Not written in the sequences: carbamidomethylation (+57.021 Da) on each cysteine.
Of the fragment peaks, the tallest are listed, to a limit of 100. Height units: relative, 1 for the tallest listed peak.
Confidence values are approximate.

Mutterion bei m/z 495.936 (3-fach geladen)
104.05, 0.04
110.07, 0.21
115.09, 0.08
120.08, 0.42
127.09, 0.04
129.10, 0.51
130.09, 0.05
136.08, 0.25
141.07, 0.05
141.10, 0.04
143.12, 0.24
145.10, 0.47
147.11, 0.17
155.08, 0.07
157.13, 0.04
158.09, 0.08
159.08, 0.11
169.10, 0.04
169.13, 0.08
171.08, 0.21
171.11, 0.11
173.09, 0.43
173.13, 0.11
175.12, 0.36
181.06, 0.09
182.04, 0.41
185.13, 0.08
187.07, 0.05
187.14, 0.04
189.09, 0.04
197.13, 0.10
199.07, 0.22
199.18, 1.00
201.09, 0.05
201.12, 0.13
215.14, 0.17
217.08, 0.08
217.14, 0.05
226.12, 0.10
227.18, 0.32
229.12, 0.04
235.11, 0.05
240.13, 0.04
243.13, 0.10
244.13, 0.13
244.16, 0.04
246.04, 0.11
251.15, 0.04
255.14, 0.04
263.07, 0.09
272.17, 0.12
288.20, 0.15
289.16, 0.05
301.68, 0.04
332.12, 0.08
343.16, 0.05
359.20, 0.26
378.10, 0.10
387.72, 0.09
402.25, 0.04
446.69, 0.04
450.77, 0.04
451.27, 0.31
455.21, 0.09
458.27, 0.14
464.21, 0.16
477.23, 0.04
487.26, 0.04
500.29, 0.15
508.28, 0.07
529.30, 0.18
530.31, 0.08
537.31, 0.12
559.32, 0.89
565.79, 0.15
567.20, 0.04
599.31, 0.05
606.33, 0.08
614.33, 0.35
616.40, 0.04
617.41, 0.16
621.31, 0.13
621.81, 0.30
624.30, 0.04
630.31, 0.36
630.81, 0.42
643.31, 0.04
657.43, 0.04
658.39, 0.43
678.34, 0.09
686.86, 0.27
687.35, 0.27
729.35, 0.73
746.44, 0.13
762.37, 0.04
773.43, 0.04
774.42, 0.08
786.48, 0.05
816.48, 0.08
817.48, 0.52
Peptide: LLEDDNKVTVSPR 99%
Chemical formula: C63H108N18O23
Explained intensity: 36%
Cleavages seen: 12 of 12
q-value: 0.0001
Order not shown by the fragments: none
Matched peaks: 158.09: y1-NH3, 175.12: y1, 199.18: a2, 227.18: b2, 255.14: y2-NH3, 272.17: y2, 359.20: y3, 450.77: y8²⁺, 458.27: y4, 508.28: y9²⁺, 559.32: y5, 565.79: y10²⁺, 621.31: y11-H2O²⁺, 621.81: y11-NH3²⁺, 630.31: y11²⁺, 630.81: y11²⁺ iso1, 658.39: y6, 678.34: y12-NH3²⁺, 686.86: y12²⁺, 687.35: y12²⁺ iso1, 786.48: y7

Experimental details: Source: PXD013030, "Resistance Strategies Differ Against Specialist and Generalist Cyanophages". The sample: organism: Synechococcus; treatment: cyanophage infection. The proteins had been digested by trypsin. Run on Q Exactive, fragmented with HCD.